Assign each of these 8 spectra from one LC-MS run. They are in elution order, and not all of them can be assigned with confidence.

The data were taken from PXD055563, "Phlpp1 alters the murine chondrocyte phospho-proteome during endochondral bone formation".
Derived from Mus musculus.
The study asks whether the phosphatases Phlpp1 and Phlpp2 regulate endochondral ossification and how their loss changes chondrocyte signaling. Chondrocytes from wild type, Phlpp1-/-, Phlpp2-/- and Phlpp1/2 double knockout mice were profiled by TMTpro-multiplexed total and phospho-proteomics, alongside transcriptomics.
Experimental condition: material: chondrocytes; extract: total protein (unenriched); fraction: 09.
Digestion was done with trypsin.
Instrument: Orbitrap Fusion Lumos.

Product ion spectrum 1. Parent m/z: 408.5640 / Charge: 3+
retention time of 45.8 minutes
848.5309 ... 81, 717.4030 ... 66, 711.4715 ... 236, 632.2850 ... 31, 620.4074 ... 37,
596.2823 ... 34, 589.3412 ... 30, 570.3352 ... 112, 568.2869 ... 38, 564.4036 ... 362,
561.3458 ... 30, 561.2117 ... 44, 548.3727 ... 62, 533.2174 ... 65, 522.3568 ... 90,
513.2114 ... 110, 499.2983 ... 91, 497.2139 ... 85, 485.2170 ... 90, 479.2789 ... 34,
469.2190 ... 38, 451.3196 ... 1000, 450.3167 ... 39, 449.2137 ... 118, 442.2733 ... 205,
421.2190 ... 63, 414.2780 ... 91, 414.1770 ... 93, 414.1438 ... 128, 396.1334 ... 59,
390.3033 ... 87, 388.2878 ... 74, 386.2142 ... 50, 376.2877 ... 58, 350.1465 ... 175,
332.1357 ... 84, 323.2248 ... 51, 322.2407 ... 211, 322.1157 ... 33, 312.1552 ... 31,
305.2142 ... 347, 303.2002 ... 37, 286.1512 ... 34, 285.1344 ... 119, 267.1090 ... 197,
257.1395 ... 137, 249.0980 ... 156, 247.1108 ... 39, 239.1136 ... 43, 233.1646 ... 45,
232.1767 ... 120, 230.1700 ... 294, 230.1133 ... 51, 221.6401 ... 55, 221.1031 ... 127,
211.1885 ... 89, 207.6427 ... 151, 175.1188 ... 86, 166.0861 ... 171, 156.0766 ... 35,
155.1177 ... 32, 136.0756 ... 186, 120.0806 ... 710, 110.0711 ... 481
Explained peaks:
y1+: 451.3196
y2+: 564.4036
y3+: 711.4715
y4+: 848.5309
b2+: 247.1108
b4+: 513.2114
b3-CH4SO+: 312.1552
b4-CH4SO+: 449.2137
b5-CH4SO+: 596.2823
a4+: 485.2170
int M(+15.99)EH-H2O: 396.1334
int M(+15.99)EH: 414.1438
int EHF: 414.1770
int M(+15.99)EHF: 561.2117
imm. H: 110.0711
imm. F: 120.0806
intact tag: 305.2142
Best hit: VM(+15.99)EHFIK(+304.21)
Est. probability: 0.98
Modified residues: oxidation on M2 and a TMTpro tag on K7
Elemental formula: C50[13C]7H91N11[15N]2O14S

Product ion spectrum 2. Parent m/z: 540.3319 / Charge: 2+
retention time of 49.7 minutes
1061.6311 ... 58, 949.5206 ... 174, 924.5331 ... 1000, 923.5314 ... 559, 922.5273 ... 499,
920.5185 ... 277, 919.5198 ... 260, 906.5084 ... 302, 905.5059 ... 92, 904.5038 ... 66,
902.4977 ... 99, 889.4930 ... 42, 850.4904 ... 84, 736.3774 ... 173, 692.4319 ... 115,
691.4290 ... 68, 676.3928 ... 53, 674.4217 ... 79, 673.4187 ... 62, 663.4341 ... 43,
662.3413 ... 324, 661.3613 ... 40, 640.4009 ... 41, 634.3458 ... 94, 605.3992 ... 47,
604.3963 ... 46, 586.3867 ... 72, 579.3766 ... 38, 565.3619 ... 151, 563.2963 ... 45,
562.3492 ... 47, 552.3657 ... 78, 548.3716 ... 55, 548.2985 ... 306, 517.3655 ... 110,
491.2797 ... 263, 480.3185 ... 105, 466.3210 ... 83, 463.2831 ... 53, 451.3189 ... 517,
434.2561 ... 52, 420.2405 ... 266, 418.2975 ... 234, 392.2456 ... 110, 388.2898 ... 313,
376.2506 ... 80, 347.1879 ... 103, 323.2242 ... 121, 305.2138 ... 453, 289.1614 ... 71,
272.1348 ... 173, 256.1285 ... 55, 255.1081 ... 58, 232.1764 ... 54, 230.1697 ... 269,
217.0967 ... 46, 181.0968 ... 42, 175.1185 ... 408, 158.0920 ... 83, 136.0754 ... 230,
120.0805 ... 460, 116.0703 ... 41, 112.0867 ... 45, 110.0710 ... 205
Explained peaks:
y1+: 175.1185
y2+: 289.1614
y6+: 661.3613
b1+: 418.2975
b2+: 517.3655
b3+: 604.3963
b4+: 691.4290
y1-NH3+: 158.0920
y2-NH3+: 272.1348
b3-H2O+: 586.3867
b4-H2O+: 673.4187
a4+: 663.4341
imm. R-NH3: 112.0867
intact tag: 305.2138
b3+ 13C: 605.3992
b4-H2O+ 13C: 674.4217
b4+ 13C: 692.4319
Best hit: (+304.21)-LVSSVNR as its M+1 isotope
Est. probability: 0.85
Modified residues: a TMTpro tag on the N-terminus
Elemental formula: C40[13C]7H84N12[15N]2O14

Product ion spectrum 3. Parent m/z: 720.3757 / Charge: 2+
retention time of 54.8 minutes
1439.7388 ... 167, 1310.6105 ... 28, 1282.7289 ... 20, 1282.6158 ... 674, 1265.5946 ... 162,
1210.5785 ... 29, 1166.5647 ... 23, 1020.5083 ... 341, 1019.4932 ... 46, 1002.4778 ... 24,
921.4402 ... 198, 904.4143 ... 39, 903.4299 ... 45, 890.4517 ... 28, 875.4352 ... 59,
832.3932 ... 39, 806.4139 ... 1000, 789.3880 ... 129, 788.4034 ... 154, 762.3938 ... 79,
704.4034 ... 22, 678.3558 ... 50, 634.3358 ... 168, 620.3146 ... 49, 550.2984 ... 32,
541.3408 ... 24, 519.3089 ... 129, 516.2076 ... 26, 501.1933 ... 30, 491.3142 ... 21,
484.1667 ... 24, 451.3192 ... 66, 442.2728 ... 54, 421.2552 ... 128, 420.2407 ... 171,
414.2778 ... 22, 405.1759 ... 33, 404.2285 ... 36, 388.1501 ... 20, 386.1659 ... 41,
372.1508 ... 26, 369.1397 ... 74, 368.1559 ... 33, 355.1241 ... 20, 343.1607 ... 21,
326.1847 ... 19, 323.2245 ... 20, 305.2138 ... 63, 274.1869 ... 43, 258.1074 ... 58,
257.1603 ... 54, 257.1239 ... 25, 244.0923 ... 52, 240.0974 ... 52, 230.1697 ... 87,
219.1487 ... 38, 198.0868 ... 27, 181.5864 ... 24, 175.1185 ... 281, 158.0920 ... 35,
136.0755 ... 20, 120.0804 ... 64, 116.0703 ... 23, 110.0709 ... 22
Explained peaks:
y1+: 175.1185
y2+: 274.1869
y3+: 421.2552
y4+: 550.2984
y5+: 678.3558
y6+: 806.4139
y7+: 921.4402
y8+: 1020.5083
b1+: 420.2407
b2+: 519.3089
b3+: 634.3358
b4+: 762.3938
b5+: 890.4517
b6+: 1019.4932
b7+: 1166.5647
y1-NH3+: 158.0920
y2-NH3+: 257.1603
y3-NH3+: 404.2285
y6-H2O+: 788.4034
y6-NH3+: 789.3880
y7-H2O+: 903.4299
y7-NH3+: 904.4143
a2+: 491.3142
prec+: 1439.7388
int QE-H2O: 240.0974
int N(+0.98)Q: 244.0923
int QQ: 257.1239
int QE: 258.1074
int VN(+0.98)Q: 343.1607
int QQE-H2O: 368.1559
int N(+0.98)QQ: 372.1508
int QQE: 386.1659
int QEF: 405.1759
int N(+0.98)QQE: 501.1933
imm. F: 120.0804
intact tag: 305.2138
Best hit: (+304.21)-DVN(+0.98)QQEFVR
Est. probability: 0.99
Modified residues: a TMTpro tag on the N-terminus and deamidation on N3
Elemental formula: C56[13C]7H99N15[15N]2O21

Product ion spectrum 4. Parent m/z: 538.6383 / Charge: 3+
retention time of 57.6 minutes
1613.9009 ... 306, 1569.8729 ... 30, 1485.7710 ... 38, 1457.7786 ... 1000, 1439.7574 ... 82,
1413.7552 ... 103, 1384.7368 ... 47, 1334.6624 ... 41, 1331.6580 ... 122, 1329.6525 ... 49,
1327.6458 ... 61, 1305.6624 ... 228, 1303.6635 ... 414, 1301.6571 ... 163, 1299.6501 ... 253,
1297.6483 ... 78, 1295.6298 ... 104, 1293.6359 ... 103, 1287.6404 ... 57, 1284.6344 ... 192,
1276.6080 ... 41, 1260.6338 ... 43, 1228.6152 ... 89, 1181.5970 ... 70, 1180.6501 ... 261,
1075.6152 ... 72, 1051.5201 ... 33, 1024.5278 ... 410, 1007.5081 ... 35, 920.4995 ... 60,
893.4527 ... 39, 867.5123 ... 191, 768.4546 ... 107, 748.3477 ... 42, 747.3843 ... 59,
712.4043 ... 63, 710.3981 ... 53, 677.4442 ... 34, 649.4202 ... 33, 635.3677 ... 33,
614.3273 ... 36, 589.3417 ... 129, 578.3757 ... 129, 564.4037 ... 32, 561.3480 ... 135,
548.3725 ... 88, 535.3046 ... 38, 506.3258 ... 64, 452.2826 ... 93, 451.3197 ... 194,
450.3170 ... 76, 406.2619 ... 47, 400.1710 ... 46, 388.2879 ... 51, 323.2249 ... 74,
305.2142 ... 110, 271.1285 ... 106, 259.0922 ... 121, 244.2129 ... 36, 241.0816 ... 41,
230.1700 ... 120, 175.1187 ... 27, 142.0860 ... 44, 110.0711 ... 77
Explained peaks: nothing assigned
Best hit: unidentified

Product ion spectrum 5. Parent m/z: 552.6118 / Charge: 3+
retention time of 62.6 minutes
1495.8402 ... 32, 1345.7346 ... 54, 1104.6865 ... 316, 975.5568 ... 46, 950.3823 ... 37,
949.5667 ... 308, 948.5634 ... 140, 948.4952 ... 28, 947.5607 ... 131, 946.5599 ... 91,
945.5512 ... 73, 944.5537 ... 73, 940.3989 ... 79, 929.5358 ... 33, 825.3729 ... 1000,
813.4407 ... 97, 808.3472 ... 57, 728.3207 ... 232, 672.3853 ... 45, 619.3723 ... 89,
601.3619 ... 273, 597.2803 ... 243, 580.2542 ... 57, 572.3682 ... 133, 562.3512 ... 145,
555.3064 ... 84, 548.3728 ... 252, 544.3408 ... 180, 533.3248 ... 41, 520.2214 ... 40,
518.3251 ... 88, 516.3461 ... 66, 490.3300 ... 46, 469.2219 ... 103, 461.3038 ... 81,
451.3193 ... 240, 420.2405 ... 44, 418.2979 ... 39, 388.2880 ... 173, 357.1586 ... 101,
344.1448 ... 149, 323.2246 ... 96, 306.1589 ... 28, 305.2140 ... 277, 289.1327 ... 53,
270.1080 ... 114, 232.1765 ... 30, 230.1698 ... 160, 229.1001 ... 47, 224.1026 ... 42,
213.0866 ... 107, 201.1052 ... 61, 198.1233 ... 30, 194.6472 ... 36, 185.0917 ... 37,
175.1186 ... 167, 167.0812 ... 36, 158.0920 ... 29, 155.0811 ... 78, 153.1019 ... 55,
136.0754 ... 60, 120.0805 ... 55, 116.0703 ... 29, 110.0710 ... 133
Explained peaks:
y1+: 175.1186
y2+: 306.1589
y3+: 469.2219
y4+: 597.2803
y5+: 728.3207
y6+: 825.3729
y7+: 940.3989
b2+: 562.3512
b3+: 619.3723
y1-NH3+: 158.0920
y2-NH3+: 289.1327
y4-NH3+: 580.2542
y6-NH3+: 808.3472
b2-H2O+: 544.3408
b3-H2O+: 601.3619
b5-H2O+: 813.4407
int GPD: 270.1080
int PMQ: 357.1586
int PMQY: 520.2214
imm. Y: 136.0754
intact tag: 305.2140
Best hit: EK(+304.21)GPDPMQYMR
Est. probability: 0.99
Modified residues: a TMTpro tag on K2
Elemental formula: C65[13C]7H115N17[15N]2O21S2

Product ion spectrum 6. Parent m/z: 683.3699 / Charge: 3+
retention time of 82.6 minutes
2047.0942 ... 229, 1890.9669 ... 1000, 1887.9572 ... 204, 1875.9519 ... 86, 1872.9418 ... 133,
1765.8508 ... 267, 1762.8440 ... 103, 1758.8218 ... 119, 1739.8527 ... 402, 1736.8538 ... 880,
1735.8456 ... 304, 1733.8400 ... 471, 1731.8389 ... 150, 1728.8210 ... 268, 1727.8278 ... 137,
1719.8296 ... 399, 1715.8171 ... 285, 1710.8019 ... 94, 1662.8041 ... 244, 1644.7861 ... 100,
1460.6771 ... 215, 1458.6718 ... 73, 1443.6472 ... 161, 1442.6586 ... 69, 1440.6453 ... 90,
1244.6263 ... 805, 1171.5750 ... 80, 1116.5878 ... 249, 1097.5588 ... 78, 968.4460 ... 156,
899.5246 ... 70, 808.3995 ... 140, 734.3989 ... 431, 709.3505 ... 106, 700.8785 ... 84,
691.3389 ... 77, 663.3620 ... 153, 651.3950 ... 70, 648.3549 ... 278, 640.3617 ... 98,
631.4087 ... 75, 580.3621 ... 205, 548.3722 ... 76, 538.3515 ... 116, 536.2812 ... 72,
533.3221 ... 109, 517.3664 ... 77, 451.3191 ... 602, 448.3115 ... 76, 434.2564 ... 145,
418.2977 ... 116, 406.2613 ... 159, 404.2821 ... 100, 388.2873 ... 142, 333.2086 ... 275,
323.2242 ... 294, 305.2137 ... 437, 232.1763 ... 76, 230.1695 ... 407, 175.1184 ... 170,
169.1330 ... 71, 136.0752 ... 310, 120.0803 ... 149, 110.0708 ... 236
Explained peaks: nothing assigned
Best hit: no reliable match

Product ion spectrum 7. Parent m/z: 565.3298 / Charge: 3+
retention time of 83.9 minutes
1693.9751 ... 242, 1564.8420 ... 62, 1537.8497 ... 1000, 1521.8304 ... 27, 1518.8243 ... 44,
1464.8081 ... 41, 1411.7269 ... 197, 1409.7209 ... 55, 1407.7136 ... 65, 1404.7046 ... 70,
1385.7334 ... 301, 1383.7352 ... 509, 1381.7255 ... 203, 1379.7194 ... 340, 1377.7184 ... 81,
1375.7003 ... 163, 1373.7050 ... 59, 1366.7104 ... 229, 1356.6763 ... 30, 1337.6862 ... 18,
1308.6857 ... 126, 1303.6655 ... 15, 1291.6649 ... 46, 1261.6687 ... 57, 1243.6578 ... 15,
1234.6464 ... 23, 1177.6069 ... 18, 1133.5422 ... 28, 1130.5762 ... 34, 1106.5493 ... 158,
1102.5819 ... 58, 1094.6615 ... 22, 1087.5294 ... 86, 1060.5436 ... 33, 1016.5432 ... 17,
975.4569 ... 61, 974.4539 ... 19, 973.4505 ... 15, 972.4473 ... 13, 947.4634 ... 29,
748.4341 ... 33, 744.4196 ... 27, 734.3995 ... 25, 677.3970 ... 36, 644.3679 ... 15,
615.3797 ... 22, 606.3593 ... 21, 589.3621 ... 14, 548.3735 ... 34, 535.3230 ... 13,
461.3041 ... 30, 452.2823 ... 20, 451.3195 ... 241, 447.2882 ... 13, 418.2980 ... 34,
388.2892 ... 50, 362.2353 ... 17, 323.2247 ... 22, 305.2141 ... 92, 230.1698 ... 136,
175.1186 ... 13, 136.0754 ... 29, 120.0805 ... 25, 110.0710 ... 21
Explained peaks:
y1+: 451.3195
b1+: 362.2353
b2+: 461.3041
b3+: 589.3621
b7+: 1130.5762
b8+: 1243.6578
a7+: 1102.5819
prec+: 1693.9751
imm. Y: 136.0754
intact tag: 305.2141
Best hit: (+304.21)-GVQYLNEIK(+304.21) with a sodium ion in place of a proton (+21.982 Da) (unlocalised)
Est. probability: 0.40

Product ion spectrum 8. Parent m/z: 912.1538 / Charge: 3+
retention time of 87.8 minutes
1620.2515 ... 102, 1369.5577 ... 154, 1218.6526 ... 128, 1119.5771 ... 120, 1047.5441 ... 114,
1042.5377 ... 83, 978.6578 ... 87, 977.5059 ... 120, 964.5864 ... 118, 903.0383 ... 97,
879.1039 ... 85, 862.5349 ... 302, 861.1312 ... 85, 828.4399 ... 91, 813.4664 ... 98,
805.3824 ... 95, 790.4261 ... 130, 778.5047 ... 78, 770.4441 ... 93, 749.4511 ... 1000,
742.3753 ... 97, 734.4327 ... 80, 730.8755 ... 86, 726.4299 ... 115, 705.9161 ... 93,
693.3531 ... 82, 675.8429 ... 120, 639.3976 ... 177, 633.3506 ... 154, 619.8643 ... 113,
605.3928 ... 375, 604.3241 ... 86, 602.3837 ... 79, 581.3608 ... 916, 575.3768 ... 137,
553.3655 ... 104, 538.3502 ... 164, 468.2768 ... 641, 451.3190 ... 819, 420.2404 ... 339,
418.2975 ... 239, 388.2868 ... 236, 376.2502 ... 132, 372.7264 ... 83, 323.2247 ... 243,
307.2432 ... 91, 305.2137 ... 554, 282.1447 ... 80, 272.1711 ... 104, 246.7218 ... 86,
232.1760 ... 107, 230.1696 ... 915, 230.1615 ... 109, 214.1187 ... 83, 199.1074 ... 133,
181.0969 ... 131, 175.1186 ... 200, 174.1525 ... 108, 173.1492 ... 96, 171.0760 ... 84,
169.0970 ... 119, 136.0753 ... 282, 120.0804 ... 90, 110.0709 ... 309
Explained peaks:
y1+: 451.3190
y2+: 538.3502
y3+: 639.3976
y4+: 726.4299
y5+: 813.4664
y7+: 1042.5377
b1+: 468.2768
b2+: 581.3608
b4+: 749.4511
b5+: 862.5349
a2+: 553.3655
imm. Y: 136.0753
intact tag: 305.2137
Best hit: (+304.21)-YLPAITSTPTVNENDSSTSK(+304.21) as its M+1 isotope
Est. probability: 0.99
Modified residues: a TMTpro tag on the N-terminus and a TMTpro tag on K20
Elemental formula: C106[13C]14H195N25[15N]4O42